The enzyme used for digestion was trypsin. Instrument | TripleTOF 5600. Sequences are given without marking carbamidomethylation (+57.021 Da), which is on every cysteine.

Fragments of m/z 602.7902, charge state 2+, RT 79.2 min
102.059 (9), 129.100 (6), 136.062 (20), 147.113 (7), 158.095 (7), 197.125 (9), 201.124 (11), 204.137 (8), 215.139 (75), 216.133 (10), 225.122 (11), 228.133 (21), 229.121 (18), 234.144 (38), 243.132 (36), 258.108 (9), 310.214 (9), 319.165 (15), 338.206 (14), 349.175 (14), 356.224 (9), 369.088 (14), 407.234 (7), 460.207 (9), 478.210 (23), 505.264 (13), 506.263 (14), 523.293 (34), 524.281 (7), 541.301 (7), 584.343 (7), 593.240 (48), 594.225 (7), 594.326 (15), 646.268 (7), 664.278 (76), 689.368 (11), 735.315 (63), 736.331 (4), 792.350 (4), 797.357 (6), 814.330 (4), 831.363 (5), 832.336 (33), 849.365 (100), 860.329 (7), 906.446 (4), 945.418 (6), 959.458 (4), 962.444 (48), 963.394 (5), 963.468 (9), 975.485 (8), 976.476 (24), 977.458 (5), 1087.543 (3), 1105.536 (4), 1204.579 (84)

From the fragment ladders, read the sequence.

Precursor at m/z 602.7902 and 2+, hence neutral mass 1203.566 Da.

y series, reading in from the C-terminus, initial value water plus a proton (19.018):
y1 147.113: +128.095 = K
y2 234.144: +87.031 = S
y3 349.175: +115.031 = D
y4 478.210: +129.035 = E
y5 593.240: +115.030 = D
y6 664.278: +71.038 = A
y7 735.315: +71.037 = A
y8 849.365: +114.050 = N
y9 962.444: +113.079 = L/I
From the last y ion to the intact peptide (MH+): 242.13 = possibly E + L/I, or K + N

b ions in order from the N-terminus, measured from a proton (1.007):
b2 243.132: +242.125 = possibly E + L/I, or K + N
b3 356.224: +113.092 = L/I
b5 541.301: +185.077 = possibly A + N, or G + Q

From these steps alone: <242.125>LNAADEDSK. Leu and Ile weigh the same, so both are written L.

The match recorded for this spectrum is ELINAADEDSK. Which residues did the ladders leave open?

EL weighs 242.127, for the gap of 242.125.
Peptide mass: 1203.562 Da (calculated).

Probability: 99%
Matched peaks:
- 129.100: y1-H2O
- 147.113: y1
- 215.139: a2
- 216.133: y2-H2O
- 225.122: b2-H2O
- 228.133: internal IN
- 234.144: y2
- 243.132: b2
- 258.108: internal AAD
- 338.206: b3-H2O
- 349.175: y3
- 356.224: b3
- 460.207: y4-H2O
- 478.210: y4
- 523.293: b5-H2O
- 524.281: b5-NH3
- 541.301: b5
- 593.240: y5
- 594.326: b6-H2O
- 646.268: y6-H2O
- 664.278: y6
- 735.315: y7
- 831.363: y8-H2O
- 832.336: y8-NH3
- 849.365: y8
- 945.418: y9-NH3
- 962.444: y9